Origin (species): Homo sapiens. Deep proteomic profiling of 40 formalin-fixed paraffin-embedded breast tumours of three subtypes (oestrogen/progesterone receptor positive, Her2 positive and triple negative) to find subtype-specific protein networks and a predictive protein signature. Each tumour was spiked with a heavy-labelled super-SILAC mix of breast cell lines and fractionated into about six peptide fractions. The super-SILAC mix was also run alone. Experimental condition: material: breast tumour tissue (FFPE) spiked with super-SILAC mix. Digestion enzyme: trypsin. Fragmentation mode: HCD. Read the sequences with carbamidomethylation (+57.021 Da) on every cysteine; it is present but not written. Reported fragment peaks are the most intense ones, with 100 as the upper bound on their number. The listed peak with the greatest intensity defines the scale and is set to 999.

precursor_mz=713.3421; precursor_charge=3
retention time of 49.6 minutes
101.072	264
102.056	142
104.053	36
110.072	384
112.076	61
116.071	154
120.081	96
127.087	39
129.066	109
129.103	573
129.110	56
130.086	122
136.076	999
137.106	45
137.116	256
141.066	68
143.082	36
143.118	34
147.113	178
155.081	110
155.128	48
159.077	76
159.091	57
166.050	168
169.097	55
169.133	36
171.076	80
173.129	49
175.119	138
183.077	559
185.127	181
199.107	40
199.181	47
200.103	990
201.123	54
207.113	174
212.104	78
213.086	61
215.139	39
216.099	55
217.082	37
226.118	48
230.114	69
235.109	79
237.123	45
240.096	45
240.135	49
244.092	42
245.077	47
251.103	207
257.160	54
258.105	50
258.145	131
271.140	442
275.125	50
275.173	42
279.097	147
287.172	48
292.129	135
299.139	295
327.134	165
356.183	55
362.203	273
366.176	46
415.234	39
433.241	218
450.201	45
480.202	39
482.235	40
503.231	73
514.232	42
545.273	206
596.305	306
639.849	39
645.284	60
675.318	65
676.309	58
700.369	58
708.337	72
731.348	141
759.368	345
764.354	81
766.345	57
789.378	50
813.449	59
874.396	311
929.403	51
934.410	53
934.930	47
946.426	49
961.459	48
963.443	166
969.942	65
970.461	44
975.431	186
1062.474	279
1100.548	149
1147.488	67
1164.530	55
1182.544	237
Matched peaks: {"147.113": "y1", "275.173": "y2", "362.203": "y3", "433.241": "y4", "596.305": "y5", "759.368": "y6", "874.396": "y7", "975.431": "y8", "1062.474": "y9", "200.103": "b2", "271.140": "b3", "963.443": "b9", "482.235": "b9++", "129.103": "y1-H2O", "130.086": "y1-NH3", "257.160": "y2-H2O", "258.145": "y2-NH3", "415.234": "y4-H2O", "183.077": "b2-NH3", "946.426": "b9-NH3", "141.066": "int(TG-H2O)", "159.077": "int(TG)", "173.129": "int(IS-CO)", "201.123": "int(IS)", "207.113": "int(AY-CO)", "212.104": "int(QT-H2O)", "216.099": "int(SQ)", "217.082": "int(TN(deam))", "230.114": "int(QT)", "235.109": "int(AY)", "251.103": "int(N(deam)Y-CO)", "279.097": "int(N(deam)Y)", "287.172": "int(TGK)", "292.129": "int(YQ)", "299.139": "int(YY-CO)", "327.134": "int(YY)", "450.201": "int(YQTG)", "101.072": "Q immonium", "136.076": "Y immonium"}
Candidate: AQAYQTGKDISTN(deam)YYASQK
Match probability: 0.99
Other possibilities: none in contention
Bond coverage: 12 of 18 | Protein match: Endoplasmin (HSP90B1, P14625) | Position in protein: 664-682 | Organism: Homo sapiens | Neutral mass: 2137.004 Da | Order not shown by the fragments: A1-Q2, Y4-D9